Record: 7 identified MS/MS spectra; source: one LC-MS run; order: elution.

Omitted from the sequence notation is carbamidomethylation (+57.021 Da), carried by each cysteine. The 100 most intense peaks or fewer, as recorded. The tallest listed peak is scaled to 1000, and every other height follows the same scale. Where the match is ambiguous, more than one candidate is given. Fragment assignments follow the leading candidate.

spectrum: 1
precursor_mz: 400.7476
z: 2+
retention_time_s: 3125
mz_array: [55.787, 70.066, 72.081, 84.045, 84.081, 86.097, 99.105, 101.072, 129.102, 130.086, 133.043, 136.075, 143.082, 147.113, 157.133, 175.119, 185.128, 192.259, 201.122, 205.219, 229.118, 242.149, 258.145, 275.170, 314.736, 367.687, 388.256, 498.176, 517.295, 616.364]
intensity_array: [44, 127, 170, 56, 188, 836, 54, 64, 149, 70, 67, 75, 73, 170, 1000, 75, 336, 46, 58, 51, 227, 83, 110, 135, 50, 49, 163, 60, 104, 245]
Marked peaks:
ion	m/z
y1	147.113
y2	275.170
y3	388.256
y4	517.295
y5	616.364
b2	185.128
y1-18	129.102
y1-17	130.086
y2-17	258.145
a2	157.133
internal VE-28	201.122
internal VE	229.118
internal LQ	242.149
immonium V	72.081
immonium E-18	84.045
immonium K-17	84.081
immonium L/I	86.097
immonium Q	101.072
Match: AIVELQK 0.98
Protein's organism: Trypanosoma cruzi

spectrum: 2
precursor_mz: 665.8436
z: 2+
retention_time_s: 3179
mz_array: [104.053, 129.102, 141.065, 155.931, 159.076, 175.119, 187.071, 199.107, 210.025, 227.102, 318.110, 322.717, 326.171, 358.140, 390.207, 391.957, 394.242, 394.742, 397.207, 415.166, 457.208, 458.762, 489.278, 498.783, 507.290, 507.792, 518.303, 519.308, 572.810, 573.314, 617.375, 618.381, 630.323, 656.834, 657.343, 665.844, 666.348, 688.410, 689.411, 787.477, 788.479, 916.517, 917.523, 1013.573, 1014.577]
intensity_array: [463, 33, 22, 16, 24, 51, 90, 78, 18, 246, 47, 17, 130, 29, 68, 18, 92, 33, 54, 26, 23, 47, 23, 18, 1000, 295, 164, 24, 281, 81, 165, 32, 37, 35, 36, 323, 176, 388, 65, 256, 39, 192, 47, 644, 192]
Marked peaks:
ion	m/z
y1	175.119
y3	390.207
y4	518.303
y5	617.375
y6	688.410
y7	787.477
y7^2	394.242
y8	916.517
y8^2	458.762
y9	1013.573
y9^2	507.290
y10^2	572.810
y11^2	630.323
b2	187.071
b3	318.110
b4	415.166
a2	159.076
p-18^2	656.834
p^2	665.844
internal PE-28	199.107
internal PE	227.102
internal PEV	326.171
internal MPE	358.140
internal PEVA	397.207
internal MPEV	457.208
immonium M	104.053
y7^2 iso1	394.742
y9^2 iso1	507.792
y4 iso1	519.308
y10^2 iso1	573.314
y5 iso1	618.381
p^2 iso1	666.348
y6 iso1	689.411
y7 iso1	788.479
y8 iso1	917.523
y9 iso1	1014.577
Match: ADMPEVAVKNTR 0.99

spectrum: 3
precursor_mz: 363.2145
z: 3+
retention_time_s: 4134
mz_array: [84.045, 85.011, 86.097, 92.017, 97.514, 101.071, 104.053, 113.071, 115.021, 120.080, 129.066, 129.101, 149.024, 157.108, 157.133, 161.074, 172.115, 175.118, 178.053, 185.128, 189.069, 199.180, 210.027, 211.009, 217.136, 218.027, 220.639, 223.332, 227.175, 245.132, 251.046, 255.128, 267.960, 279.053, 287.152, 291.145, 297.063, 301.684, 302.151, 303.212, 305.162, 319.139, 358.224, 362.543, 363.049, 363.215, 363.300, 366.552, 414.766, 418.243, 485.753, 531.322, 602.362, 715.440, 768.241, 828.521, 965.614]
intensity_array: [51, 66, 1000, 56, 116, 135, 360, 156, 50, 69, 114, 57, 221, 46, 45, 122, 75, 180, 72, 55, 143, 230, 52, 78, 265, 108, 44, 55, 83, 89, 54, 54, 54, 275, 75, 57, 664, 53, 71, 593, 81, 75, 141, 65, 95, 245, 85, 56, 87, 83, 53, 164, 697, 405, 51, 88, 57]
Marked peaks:
ion	m/z
y1	175.118
y2	303.212
y3	418.243
y4	531.322
y5	602.362
y5^2	301.684
y6	715.440
y6^2	358.224
y7	828.521
y7^2	414.766
b2	129.066
y1-18	157.108
a2	101.071
p^3	363.215
internal IA-28	157.133
internal GM-28	161.074
internal IA	185.128
internal GM	189.069
internal II-28	199.180
internal MI-28	217.136
internal II	227.175
internal MI	245.132
internal GMI	302.151
immonium L/I	86.097
immonium M	104.053
Match: AGMIIAIDKR 0.99

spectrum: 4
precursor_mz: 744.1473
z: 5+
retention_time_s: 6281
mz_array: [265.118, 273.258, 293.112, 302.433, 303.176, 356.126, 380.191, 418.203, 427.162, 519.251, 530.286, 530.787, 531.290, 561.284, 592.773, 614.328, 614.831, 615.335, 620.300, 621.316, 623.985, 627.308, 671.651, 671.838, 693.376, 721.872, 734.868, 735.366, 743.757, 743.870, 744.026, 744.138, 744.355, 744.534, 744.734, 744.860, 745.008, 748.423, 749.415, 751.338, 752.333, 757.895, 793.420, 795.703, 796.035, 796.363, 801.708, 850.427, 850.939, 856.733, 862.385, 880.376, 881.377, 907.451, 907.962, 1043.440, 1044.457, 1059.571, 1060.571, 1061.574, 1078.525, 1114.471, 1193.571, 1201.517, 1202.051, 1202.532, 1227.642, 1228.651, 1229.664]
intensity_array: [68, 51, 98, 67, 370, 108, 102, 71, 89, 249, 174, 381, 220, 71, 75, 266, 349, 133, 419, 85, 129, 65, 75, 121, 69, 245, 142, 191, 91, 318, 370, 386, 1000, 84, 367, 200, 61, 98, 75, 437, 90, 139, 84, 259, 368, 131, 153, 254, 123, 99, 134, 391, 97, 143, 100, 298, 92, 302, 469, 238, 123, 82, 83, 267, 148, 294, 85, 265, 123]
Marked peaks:
ion	m/z
y2	303.176
y3	418.203
y4	519.251
y5	620.300
y6	751.338
y7	880.376
y8	1043.440
y9	1114.471
y10	1201.517
b3	380.191
b12^2	693.376
b13^2	757.895
b14^2	793.420
b15^2	850.427
b16^2	907.451
b22^2	1202.051
b22^3	801.708
y7-18	862.385
b20-18^2	1078.525
p^5	744.138
internal YE-28	265.118
internal YE	293.112
y7 iso1	881.377
Match: ELHQLLGRPHGFEANNTDGSNDISAYEMTTDQR 0.99

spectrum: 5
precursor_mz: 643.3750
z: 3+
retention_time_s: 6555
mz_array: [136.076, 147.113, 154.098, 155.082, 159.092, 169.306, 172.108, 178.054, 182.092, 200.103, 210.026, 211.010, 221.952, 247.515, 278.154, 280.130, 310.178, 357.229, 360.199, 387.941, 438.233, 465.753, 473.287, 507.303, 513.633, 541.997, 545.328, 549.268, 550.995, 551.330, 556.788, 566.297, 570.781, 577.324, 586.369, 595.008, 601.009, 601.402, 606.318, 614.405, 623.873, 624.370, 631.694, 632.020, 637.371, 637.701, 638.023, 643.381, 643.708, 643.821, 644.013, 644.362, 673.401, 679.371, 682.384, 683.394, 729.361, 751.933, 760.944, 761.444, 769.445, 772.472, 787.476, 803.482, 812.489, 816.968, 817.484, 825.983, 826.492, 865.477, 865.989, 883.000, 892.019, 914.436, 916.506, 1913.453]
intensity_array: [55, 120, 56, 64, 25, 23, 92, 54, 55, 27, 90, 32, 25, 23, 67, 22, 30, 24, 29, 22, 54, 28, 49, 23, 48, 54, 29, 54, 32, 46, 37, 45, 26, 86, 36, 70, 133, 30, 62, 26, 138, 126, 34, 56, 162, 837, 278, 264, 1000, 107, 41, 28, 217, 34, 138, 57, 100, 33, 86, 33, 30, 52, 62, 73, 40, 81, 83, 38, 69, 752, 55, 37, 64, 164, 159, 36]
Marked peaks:
ion	m/z
y1	147.113
y2	278.154
y10^2	623.873
b3	357.229
b6	682.384
b13^2	769.445
b14^2	825.983
y8-18	916.506
b13-17^2	760.944
b14-18^2	816.968
b14-17^2	817.484
b15-17^2	883.000
p-18^3	637.371
p-17^3	637.701
y10^2 iso1	624.370
b13-17^2 iso1	761.444
b14^2 iso1	826.492
Match: SLRPLDRRTIIESIMK 0.90
Apparently also in the isolation window: QAPFKRENWVSLIQGR, 3+, precursor 643.69. Ions: b2 200.103, y3 360.199, y4 473.287, y5 586.369, y6 673.401, y7 772.472

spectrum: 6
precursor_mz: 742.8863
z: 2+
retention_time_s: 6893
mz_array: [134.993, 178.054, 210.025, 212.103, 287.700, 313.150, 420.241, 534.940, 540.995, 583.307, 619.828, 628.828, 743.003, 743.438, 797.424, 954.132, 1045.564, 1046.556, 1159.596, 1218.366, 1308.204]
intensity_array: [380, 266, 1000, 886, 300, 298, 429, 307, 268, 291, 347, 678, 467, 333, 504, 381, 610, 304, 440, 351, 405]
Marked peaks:
ion	m/z
y4	420.241
y5	583.307
y10	1159.596
y11^2	628.828
y11-18^2	619.828
internal PNT	313.150
Match: LDPNTFTLYATTK 0.90

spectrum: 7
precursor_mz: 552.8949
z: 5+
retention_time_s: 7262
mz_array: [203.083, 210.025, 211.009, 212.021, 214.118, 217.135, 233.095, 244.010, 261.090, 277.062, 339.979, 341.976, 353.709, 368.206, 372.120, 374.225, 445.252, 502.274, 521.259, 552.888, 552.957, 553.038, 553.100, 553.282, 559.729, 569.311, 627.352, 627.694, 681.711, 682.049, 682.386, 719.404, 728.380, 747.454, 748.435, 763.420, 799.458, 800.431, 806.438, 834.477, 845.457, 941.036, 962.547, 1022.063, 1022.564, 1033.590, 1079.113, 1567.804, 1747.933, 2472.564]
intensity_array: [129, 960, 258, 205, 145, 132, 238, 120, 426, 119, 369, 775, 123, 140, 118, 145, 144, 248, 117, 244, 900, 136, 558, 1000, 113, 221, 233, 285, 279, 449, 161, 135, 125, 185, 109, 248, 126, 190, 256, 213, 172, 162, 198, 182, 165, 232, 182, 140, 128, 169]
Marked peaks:
ion	m/z
y6	747.454
y6^2	374.225
y7	834.477
y8	962.547
y9	1033.590
y17^3	627.352
y18^2	1022.063
y18^3	681.711
y19^3	719.404
b3	214.118
y18^3 iso1	682.049
y18^3 iso2	682.386
y18^2 iso1	1022.564
Match: AAAMEMLYGGVRVQHLAQSPFSLRK 0.90

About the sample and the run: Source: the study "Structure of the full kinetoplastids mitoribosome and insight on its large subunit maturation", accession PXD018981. The study covers Leishmania tarentolae and Trypanosoma cruzi cruzi. Cleaved with trypsin. Source instrument: Q Exactive.